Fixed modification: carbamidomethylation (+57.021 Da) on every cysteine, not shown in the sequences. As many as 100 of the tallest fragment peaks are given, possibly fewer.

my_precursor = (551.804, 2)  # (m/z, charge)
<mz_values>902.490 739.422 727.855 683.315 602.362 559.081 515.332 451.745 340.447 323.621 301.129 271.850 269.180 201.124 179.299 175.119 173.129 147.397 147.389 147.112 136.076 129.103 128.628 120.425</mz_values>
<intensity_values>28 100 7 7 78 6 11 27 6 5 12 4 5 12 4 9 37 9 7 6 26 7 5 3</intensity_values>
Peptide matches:
#1 SLYHSAGVLR - almost certain
PTMs: none
Molecular formula: C49H79N15O14
Intensity explained: 81%
Cleavages seen: 5 of 9
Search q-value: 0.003
Precursor neutral mass: 1101.593 Da
Fragment ions: 136.076 -> imm. Y; 173.129 -> a2; 175.119 -> y1; 201.124 -> b2; 301.129 -> int. YH; 451.745 -> y8^2; 515.332 -> y5; 602.362 -> y6; 739.422 -> y7; 902.490 -> y8

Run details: Organisms in this study: Spodoptera frugiperda and Trichoplusia ni. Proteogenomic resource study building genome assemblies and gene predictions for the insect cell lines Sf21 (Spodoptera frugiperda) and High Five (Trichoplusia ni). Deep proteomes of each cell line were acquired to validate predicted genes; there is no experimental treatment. Experimental condition: strain: High Five; material: cells; extract: tryptic peptides, high pH reversed-phase prefractionated; method: MaxQuant Andromeda peak list, HCD FTMS. The proteins were cleaved with trypsin. Note that fragments of known charge are reported as if singly charged.